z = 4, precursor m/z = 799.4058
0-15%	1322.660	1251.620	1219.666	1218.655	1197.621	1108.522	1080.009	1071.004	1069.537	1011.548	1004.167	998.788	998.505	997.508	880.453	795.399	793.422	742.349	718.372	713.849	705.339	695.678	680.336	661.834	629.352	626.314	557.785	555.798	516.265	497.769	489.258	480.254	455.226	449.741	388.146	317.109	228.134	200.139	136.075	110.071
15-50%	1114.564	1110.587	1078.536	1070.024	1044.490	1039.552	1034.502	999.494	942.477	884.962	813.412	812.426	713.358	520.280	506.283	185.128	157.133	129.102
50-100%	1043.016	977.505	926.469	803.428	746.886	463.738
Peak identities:
| m/z | ion |
|---|---|
| 480.254 | y4 |
| 680.336 | y6 |
| 793.422 | y7 |
| 880.453 | y8 |
| 977.505 | y9 |
| 489.258 | y9++ |
| 1114.564 | y10 |
| 557.785 | y10++ |
| 1251.620 | y11 |
| 626.314 | y11++ |
| 1322.660 | y12 |
| 661.834 | y12++ |
| 718.372 | y13++ |
| 746.886 | y14++ |
| 803.428 | y15++ |
| 884.962 | y16++ |
| 942.477 | y17++ |
| 999.494 | y18++ |
| 1043.016 | y19++ |
| 695.678 | y19+++ |
| 1078.536 | y20++ |
| 1004.167 | y28+++ |
| 185.128 | b2 |
| 713.358 | b7 |
| 812.426 | b8 |
| 926.469 | b9 |
| 463.738 | b9++ |
| 1039.552 | b10 |
| 520.280 | b10++ |
| 1110.587 | b11 |
| 555.798 | b11++ |
| 1197.621 | b12 |
| 713.849 | b14++ |
| 1034.502 | y19-NH3++ |
| 1070.024 | y20-NH3++ |
| 795.399 | b8-NH3 |
| 455.226 | b9-NH3++ |
| 705.339 | b14-NH3++ |
| 157.133 | a2 |
| 200.139 | internal NL-CO |
| 228.134 | internal NL |
| 317.109 | internal SND |
| 388.146 | internal ASND |
| 110.071 | imm. H |
| 136.075 | imm. Y |
Proposed peptide: LADGREAVNLASNDYLGLAHHPSLAEAFSR
Posterior probability: 99%
Modified residues: none
Theoretical neutral mass: 3193.5905 Da
Matched intensity: 85%
Cleavages seen: 20 of 29
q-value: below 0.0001
Observed mass: 3193.594 Da
Residues whose order the peaks leave open: L1-A2, D3-A7, A25-E26, A27-R30

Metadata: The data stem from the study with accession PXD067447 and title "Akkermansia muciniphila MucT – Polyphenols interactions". organism=Akkermansia muciniphila ATCC BAA-835. Enzyme: trypsin. For these measurements the instrument was Orbitrap Exploris 480 and fragmentation was done by HCD.